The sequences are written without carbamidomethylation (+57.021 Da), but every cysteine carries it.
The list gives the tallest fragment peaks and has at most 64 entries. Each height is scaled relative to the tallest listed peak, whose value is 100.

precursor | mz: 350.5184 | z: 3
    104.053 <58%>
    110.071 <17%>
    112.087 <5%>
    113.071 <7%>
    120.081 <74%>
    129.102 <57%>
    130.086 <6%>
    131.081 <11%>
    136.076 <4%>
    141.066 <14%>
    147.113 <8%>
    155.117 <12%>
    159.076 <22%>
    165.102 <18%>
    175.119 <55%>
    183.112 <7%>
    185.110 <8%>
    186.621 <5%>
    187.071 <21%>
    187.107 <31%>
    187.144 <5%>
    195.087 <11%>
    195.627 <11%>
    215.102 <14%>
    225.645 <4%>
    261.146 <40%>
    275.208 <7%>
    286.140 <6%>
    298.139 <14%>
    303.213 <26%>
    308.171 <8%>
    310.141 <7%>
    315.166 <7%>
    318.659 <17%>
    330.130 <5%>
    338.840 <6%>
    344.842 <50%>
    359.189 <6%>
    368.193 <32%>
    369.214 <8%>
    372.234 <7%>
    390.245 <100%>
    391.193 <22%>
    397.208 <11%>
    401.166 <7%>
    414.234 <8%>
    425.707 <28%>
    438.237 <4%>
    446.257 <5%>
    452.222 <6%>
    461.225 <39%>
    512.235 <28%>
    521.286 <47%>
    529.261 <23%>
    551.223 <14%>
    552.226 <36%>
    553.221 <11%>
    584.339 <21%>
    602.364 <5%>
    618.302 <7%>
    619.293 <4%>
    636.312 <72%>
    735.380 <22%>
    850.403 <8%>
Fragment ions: 390.245: y3, 636.312: y5, 104.053: imm(M), 175.119: y1, 344.842: prec-NH3^3+, 521.286: y4, 261.146: y4^2+, 461.225: y8^2+, 368.193: y6^2+, 187.107: DV-CO internal, 512.235: b5-NH3, 425.707: y7^2+, 303.213: y2, 529.261: b5, 735.380: y6, 159.076: AD-CO internal, 187.071: AD internal, 318.659: y5^2+, 215.102: DV internal, 298.139: b3-NH3, 397.208: b4-NH3, 195.627: y3^2+, 414.234: b4, 850.403: y7, 372.234: y3-H2O, 401.166: ADVD internal, 618.302: y5-H2O, 183.112: b2-NH3, 315.166: b3, 286.140: ADV internal, 359.189: y6-H2O^2+, 452.222: y8-H2O^2+, 330.130: DVD internal, 112.087: imm(R-NH3), 186.621: y3-H2O^2+
Potential peptides:
* KADVDMSKR 99%
Mods: none; Molecular formula: C42H76N14O15S; Intensity explained: 67%; Backbone bonds with an ion: 8 of 8; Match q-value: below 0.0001

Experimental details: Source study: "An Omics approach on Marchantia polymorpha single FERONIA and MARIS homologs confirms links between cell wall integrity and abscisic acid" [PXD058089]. Sample organism: Marchantia polymorpha. Sample details: run type: fraction series; material: thallus with rhizoids; pooled conditions: Tak-1, Tak-2, Mpfer-1, Mpmri-1; extract: strong cation exchange fractionation; fraction: SCX fraction 8. Protease used: trypsin. Spectra were acquired by HCD fragmentation; the instrument was Q Exactive Plus.